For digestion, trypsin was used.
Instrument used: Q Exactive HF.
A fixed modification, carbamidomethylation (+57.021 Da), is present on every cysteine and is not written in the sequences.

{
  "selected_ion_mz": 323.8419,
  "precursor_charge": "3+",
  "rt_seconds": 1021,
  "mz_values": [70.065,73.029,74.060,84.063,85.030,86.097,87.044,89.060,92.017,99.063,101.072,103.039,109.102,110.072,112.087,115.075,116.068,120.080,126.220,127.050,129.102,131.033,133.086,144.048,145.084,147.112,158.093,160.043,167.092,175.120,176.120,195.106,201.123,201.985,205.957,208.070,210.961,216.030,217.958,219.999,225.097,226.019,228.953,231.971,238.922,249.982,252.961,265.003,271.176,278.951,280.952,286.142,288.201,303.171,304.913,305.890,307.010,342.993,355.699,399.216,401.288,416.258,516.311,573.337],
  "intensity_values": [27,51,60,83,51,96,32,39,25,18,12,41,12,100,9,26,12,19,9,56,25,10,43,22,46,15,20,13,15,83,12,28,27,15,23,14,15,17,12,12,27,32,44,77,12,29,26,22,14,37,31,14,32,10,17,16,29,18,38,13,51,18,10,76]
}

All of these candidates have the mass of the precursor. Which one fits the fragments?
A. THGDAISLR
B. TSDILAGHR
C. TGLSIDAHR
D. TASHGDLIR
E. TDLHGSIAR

Which one? D, TASHGDLIR.

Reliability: almost certain, 99%
Fragment annotation:
- y(1), 175.120
- y(2), 288.201
- y(3), 401.288
- y(4), 516.311
- y(5), 573.337
- y(6)²⁺, 355.699
- y(7)²⁺, 399.216
- y(1)-NH3, 158.093
- y(2)-NH3, 271.176
- a(1), 74.060
- L/I immonium, 86.097
- H immonium, 110.072
- R-NH3 immonium, 112.087